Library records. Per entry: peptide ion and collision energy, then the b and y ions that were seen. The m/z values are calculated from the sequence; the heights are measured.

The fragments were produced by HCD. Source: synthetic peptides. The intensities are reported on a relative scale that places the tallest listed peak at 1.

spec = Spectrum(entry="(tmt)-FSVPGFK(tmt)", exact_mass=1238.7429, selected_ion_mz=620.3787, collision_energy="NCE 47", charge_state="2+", peakList=[
    (376.276, 0.25, "y1+"),
    (377.239, 0.59, "b1+"),
    (464.271, 1.00, "b2+"),
    (523.344, 0.09, "y2+"),
    (563.339, 0.14, "b3+"),
    (580.366, 0.14, "y3+"),
    (677.418, 0.48, "y4+"),
    (717.413, 0.02, "b5+"),
    (776.487, 0.02, "y5+"),
    (863.519, 0.01, "y6+")
])

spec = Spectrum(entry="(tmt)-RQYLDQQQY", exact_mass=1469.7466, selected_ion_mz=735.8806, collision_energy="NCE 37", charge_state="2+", peakList=[
    (182.081, 0.06, "y1+"),
    (310.140, 0.03, "y2+"),
    (386.271, 0.06, "b1+"),
    (395.742, 0.04, "b4++"),
    (453.256, 1.00, "b5++"),
    (514.330, 0.02, "b2+"),
    (517.285, 0.15, "b6++"),
    (581.314, 0.24, "b7++"),
    (645.344, 0.11, "b8++"),
    (677.393, 0.06, "b3+"),
    (790.477, 0.06, "b4+"),
    (905.504, 0.43, "b5+"),
    (1033.563, 0.14, "b6+"),
    (1161.621, 0.09, "b7+")
])

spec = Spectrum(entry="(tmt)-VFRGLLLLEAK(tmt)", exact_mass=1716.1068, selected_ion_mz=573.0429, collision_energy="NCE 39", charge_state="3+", peakList=[
    (316.708, 0.17, "b3++"),
    (329.239, 0.09, "b1+"),
    (345.223, 0.07, "y4++"),
    (376.276, 0.39, "y1+"),
    (401.765, 0.10, "y5++"),
    (447.313, 0.82, "y2+"),
    (458.307, 0.33, "y6++"),
    (476.307, 0.05, "b2+"),
    (514.845, 0.47, "b7++"),
    (571.387, 0.43, "b8++"),
    (576.355, 1.00, "y3+"),
    (621.411, 0.02, "y9++"),
    (632.408, 0.02, "b3+"),
    (635.908, 0.50, "b9++"),
    (689.440, 0.62, "y4+"),
    (694.945, 0.12, "y10++"),
    (802.514, 0.25, "b5+"),
    (915.608, 0.14, "y6+"),
    (1028.692, 0.11, "y7+"),
    (1085.713, 0.03, "y8+"),
    (1141.766, 0.04, "b8+"),
    (1270.808, 0.05, "b9+"),
    (1341.846, 0.02, "b10+")
])

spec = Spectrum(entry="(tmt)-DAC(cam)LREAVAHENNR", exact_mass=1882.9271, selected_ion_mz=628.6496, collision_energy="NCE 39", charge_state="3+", peakList=[
    (175.119, 1.00, "y1+"),
    (289.162, 0.09, "y2+"),
    (335.157, 0.33, "y5++"),
    (345.197, 0.42, "b1+"),
    (370.675, 0.13, "y6++"),
    (403.205, 0.55, "y3+"),
    (416.234, 0.17, "b2+"),
    (420.210, 0.07, "y7++"),
    (423.229, 0.33, "b5++"),
    (487.750, 0.21, "b6++"),
    (523.269, 0.13, "b7++"),
    (532.247, 0.35, "y4+"),
    (572.803, 0.29, "b8++"),
    (576.265, 0.54, "b3+"),
    (598.300, 0.21, "y10++"),
    (608.321, 0.86, "b9++"),
    (654.842, 0.11, "y11++"),
    (669.306, 0.43, "y5+"),
    (676.851, 0.36, "b10++"),
    (689.349, 0.23, "b4+"),
    (734.857, 0.08, "y12++"),
    (740.343, 0.48, "y6+"),
    (741.372, 0.51, "b11++"),
    (770.376, 0.76, "y13++"),
    (798.393, 0.20, "b12++"),
    (839.412, 0.24, "y7+"),
    (855.415, 0.90, "b13++"),
    (910.449, 0.20, "y8+"),
    (1039.492, 0.27, "y9+"),
    (1215.635, 0.06, "b9+")
])

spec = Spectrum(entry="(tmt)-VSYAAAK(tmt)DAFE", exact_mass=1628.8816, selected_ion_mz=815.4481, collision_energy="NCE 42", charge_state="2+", peakList=[
    (329.239, 0.88, "b1+"),
    (416.271, 0.75, "b2+"),
    (575.355, 0.08, "b7++"),
    (579.334, 0.77, "b3+"),
    (632.869, 0.73, "b8++"),
    (650.371, 1.00, "b4+"),
    (721.408, 0.89, "b5+"),
    (792.445, 0.47, "b6+"),
    (838.451, 0.32, "y5+"),
    (909.488, 0.27, "y6+"),
    (980.525, 0.25, "y7+"),
    (1051.562, 0.21, "y8+"),
    (1214.625, 0.12, "y9+"),
    (1301.657, 0.25, "y10+")
])

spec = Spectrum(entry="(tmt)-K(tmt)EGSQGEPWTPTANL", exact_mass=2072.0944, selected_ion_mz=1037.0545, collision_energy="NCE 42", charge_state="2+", peakList=[
    (132.102, 0.02, "y1+"),
    (159.095, 0.11, "W immonium"),
    (246.145, 0.18, "y2+"),
    (317.182, 0.06, "y3+"),
    (418.230, 0.03, "y4+"),
    (515.282, 0.17, "y5+"),
    (587.428, 0.49, "b1+"),
    (587.827, 1.00, "b7++"),
    (636.353, 0.71, "b8++"),
    (716.471, 0.26, "b2+"),
    (729.393, 0.07, "b9++"),
    (773.492, 0.12, "b3+"),
    (779.917, 0.03, "b10++"),
    (860.524, 0.14, "b4+"),
    (988.583, 0.23, "b5+"),
    (1045.604, 0.26, "b6+"),
    (1174.647, 0.49, "b7+"),
    (1271.700, 0.06, "b8+"),
    (1457.779, 0.02, "b9+")
])

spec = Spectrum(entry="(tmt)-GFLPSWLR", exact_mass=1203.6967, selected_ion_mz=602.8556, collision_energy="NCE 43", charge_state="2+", peakList=[
    (175.119, 1.00, "y1+"),
    (287.192, 0.28, "b1+"),
    (288.203, 0.11, "y2+"),
    (329.687, 0.01, "y5++"),
    (434.260, 0.60, "b2+"),
    (474.282, 0.04, "y3+"),
    (547.344, 0.61, "b3+"),
    (561.314, 0.02, "y4+"),
    (644.397, 0.03, "b4+"),
    (658.367, 0.15, "y5+"),
    (731.429, 0.29, "b5+"),
    (771.451, 0.04, "y6+"),
    (917.508, 0.04, "b6+"),
    (918.520, 0.04, "y7+")
])

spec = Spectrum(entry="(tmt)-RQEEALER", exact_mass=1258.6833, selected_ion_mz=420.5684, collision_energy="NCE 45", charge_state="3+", peakList=[
    (175.119, 1.00, "y1+"),
    (193.639, 0.09, "b1++"),
    (257.669, 0.03, "b2++"),
    (304.162, 0.15, "y2+"),
    (322.190, 0.18, "b3++"),
    (386.271, 0.20, "b1+"),
    (386.711, 0.33, "b4++"),
    (417.246, 0.15, "y3+"),
    (422.230, 0.08, "b5++"),
    (488.283, 0.20, "y4+"),
    (617.325, 0.10, "y5+"),
    (643.372, 0.04, "b3+"),
    (746.368, 0.04, "y6+"),
    (772.415, 0.10, "b4+"),
    (843.452, 0.04, "b5+"),
    (874.427, 0.03, "y7+")
])

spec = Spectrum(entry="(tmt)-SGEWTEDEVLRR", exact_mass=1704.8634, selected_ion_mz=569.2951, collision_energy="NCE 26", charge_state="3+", peakList=[
    (166.114, 0.01, "y2++"),
    (175.119, 0.38, "y1+"),
    (222.656, 0.02, "y3++"),
    (272.190, 0.21, "y4++"),
    (317.202, 0.02, "b1+"),
    (331.220, 0.02, "y2+"),
    (336.711, 1.00, "y5++"),
    (374.224, 0.02, "b2+"),
    (394.225, 0.36, "y6++"),
    (444.304, 0.05, "y3+"),
    (458.746, 0.03, "y7++"),
    (503.266, 0.33, "b3+"),
    (509.270, 0.04, "y8++"),
    (543.373, 0.03, "y4+"),
    (602.309, 0.24, "y9++"),
    (672.415, 0.04, "y5+"),
    (689.346, 0.17, "b4+"),
    (695.341, 0.03, "y11++"),
    (766.383, 0.35, "b11++"),
    (787.442, 0.02, "y6+"),
    (790.393, 0.09, "b5+"),
    (916.485, 0.01, "y7+"),
    (919.436, 0.10, "b6+"),
    (1034.463, 0.26, "b7+"),
    (1163.505, 0.07, "b8+"),
    (1262.574, 0.01, "b9+")
])

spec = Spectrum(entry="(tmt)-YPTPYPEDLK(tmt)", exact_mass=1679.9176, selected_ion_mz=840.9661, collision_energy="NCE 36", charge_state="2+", peakList=[
    (376.276, 0.30, "y1+"),
    (393.234, 1.00, "b1+"),
    (415.745, 0.13, "y5++"),
    (489.360, 0.65, "y2+"),
    (490.286, 0.07, "b2+"),
    (497.276, 0.05, "y6++"),
    (545.803, 0.06, "y7++"),
    (591.334, 0.23, "b3+"),
    (596.327, 0.02, "y8++"),
    (604.387, 0.15, "y3+"),
    (733.429, 0.02, "y4+"),
    (830.482, 0.73, "y5+"),
    (851.450, 0.12, "b5+"),
    (993.545, 0.07, "y6+"),
    (1090.598, 0.43, "y7+"),
    (1191.646, 0.06, "y8+"),
    (1192.572, 0.14, "b8+"),
    (1288.699, 0.35, "y9+"),
    (1305.656, 0.03, "b9+")
])

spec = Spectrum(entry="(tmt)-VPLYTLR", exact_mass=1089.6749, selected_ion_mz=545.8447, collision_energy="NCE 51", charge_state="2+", peakList=[
    (175.119, 1.00, "y1+"),
    (288.203, 0.12, "y2+"),
    (329.239, 0.89, "b1+"),
    (389.251, 0.05, "y3+"),
    (426.291, 0.18, "b2+"),
    (539.375, 0.38, "b3+"),
    (552.314, 0.07, "y4+"),
    (665.398, 0.04, "y5+"),
    (702.439, 0.05, "b4+"),
    (762.451, 0.10, "y6+")
])